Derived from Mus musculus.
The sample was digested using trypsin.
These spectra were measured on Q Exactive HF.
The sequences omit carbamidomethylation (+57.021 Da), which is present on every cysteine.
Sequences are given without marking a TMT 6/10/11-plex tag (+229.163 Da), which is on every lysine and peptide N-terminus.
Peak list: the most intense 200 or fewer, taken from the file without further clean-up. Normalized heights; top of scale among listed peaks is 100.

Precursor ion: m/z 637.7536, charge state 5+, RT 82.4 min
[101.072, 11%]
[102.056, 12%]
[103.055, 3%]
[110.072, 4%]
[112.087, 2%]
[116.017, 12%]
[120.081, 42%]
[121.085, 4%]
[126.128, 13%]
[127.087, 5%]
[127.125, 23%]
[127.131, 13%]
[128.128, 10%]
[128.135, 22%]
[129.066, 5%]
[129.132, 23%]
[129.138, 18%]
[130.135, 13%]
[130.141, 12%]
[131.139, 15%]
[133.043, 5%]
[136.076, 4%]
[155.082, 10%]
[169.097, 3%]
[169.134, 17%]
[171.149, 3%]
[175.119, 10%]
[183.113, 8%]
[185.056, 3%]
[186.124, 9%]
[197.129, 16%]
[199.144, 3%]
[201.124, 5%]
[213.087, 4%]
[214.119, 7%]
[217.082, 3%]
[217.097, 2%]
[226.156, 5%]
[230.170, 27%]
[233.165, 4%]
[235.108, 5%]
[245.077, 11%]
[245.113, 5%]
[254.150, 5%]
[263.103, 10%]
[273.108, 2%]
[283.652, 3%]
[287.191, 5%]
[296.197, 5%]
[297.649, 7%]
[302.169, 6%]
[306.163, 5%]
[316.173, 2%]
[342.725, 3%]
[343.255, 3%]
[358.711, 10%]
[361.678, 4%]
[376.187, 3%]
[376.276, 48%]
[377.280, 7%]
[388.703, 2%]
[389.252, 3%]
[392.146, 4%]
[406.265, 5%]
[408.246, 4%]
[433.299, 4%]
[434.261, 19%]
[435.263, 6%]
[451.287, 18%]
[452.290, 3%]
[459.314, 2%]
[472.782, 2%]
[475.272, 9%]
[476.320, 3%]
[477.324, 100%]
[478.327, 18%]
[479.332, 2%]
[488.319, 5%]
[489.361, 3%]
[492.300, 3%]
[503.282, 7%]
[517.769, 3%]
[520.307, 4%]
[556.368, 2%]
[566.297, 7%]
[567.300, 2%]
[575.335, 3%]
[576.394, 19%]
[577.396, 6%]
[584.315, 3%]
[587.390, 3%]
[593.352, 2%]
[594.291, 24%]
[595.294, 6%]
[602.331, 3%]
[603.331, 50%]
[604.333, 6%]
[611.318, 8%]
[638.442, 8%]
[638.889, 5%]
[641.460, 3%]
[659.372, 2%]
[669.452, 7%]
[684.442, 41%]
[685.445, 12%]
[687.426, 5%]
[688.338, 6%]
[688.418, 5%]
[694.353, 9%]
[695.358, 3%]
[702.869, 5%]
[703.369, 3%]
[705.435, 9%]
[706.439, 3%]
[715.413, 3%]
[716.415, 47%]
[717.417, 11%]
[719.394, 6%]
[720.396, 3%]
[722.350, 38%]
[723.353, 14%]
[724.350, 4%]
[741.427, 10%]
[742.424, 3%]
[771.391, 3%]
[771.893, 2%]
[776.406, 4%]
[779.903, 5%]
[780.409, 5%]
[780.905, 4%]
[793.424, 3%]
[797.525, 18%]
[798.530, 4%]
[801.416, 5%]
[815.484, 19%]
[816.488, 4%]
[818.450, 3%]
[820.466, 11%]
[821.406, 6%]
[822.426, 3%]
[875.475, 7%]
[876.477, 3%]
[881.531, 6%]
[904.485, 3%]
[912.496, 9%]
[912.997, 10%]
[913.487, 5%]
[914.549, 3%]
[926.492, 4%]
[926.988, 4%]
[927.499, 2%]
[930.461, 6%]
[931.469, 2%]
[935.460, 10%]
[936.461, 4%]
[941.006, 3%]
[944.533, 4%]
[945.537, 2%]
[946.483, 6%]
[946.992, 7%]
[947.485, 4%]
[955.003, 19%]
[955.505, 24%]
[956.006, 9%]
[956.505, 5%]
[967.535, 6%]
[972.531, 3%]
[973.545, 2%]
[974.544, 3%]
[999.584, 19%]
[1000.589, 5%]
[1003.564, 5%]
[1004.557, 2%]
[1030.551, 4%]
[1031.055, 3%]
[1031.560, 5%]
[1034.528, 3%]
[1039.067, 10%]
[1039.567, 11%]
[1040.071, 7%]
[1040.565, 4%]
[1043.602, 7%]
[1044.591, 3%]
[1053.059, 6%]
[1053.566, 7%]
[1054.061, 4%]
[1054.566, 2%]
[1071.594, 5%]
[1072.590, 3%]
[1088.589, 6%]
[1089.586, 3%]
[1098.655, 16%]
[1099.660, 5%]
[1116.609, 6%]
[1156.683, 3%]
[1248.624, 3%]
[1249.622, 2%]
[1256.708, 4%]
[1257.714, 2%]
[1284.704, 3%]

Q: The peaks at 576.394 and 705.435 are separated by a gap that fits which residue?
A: The two peaks differ by 129.041; this matches glutamate (E), residue mass 129.043.

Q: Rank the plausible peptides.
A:
1. GFCQVNVVDRPGPPVGPVIFDEVTK - 99%

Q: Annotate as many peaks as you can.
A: 101.072 [imm. Q], 102.056 [imm. E], 112.087 [imm. R-NH3], 120.081 [imm. F], 121.085 [imm. F M+1], 126.128 [reporter ion], 127.125 [reporter ion], 127.131 [reporter ion], 128.128 [reporter ion], 128.135 [reporter ion], 129.132 [reporter ion], 129.138 [reporter ion], 130.135 [reporter ion], 130.141 [reporter ion], 131.139 [reporter ion], 133.043 [imm. C(cam)], 230.170 [intact tag], 254.150 [int PVG], 287.191 [b1+], 376.187 [int IFD], 376.276 [y1+], 377.280 [y1+ M+1], 392.146 [int FDE], 406.265 [a2+], 434.261 [b2+], 435.263 [b2+ M+1], 459.314 [y2-H2O+], 477.324 [y2+], 478.327 [y2+ M+1], 479.332 [y2+ M+2], 566.297 [a3+], 567.300 [a3+ M+1], 576.394 [y3+], 577.396 [y3+ M+1], 594.291 [b3+], 595.294 [b3+ M+1], 687.426 [y4-H2O+], 694.353 [b10-NH3++], 702.869 [b10++], 703.369 [b10++ M+1], 705.435 [y4+], 706.439 [y4+ M+1], 722.350 [b4+], 723.353 [b4+ M+1], 724.350 [b4+ M+2], 771.391 [b12-NH3++], 771.893 [b12-NH3++ M+1], 779.903 [b12++], 780.409 [b12++ M+1], 780.905 [b12++ M+2], 820.466 [y5+], 926.492 [b15++], 926.988 [b15++ M+1], 935.460 [b6+], 936.461 [b6+ M+1], 946.483 [b16-NH3++], 946.992 [b16-NH3++ M+1], 947.485 [b16-NH3++ M+2], 955.003 [b16++], 955.505 [b16++ M+1], 956.006 [b16++ M+2], 956.505 [b16++ M+3], 967.535 [y6+], 1034.528 [b7+], 1053.059 [b18++], 1053.566 [b18++ M+1], 1054.061 [b18++ M+2], 1054.566 [b18++ M+3], 1248.624 [b9+], 1249.622 [b9+ M+1]

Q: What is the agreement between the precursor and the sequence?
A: The expected m/z is 637.7504, making the error +5.0 ppm.